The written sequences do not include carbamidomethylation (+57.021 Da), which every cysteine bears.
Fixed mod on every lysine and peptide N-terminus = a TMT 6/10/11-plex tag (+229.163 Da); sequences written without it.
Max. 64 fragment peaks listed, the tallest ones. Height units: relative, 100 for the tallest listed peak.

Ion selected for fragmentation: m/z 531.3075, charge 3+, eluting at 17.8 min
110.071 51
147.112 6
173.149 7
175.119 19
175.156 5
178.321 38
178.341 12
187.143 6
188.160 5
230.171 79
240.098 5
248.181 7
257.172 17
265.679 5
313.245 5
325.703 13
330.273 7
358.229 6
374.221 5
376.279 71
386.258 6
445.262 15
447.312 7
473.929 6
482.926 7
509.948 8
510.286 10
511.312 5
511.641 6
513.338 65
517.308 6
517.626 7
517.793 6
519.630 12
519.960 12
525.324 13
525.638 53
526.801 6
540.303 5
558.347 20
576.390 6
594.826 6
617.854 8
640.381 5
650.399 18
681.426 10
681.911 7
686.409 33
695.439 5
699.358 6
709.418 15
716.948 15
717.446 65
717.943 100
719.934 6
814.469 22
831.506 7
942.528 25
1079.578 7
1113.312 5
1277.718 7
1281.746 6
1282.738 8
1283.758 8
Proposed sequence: QSLQQQHHK
How sure: very strong
Runners-up: n/a
Theoretical neutral mass: 1590.8996 Da; Bonds covered: 8 of 8; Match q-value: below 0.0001; Observed mass: 1590.901 Da; Order not shown by the fragments: none
Identified fragments:
  230.171 tag ion
  376.279 y1
  513.338 y2
  525.638 precursor-NH3^3+
  110.071 H immonium
  686.409 b4
  942.528 b6
  814.469 b5
  558.347 b3
  650.399 y3
  257.172 y2^2+
  445.262 b2
  325.703 y3^2+
  617.854 y8^2+
  1079.578 b7
  358.229 b1
  517.793 y6^2+
  540.303 b7^2+

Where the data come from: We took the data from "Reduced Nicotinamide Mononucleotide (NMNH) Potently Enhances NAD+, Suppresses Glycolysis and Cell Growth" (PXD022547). The sample comes from Homo sapiens. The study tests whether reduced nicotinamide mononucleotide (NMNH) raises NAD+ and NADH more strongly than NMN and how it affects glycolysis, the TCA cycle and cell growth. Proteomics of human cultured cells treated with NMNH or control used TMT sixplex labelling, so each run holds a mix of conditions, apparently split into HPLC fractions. Sample details: material: cultured cells. The protease here was trypsin. Fragmentation: HCD; instrument: Orbitrap Fusion Lumos.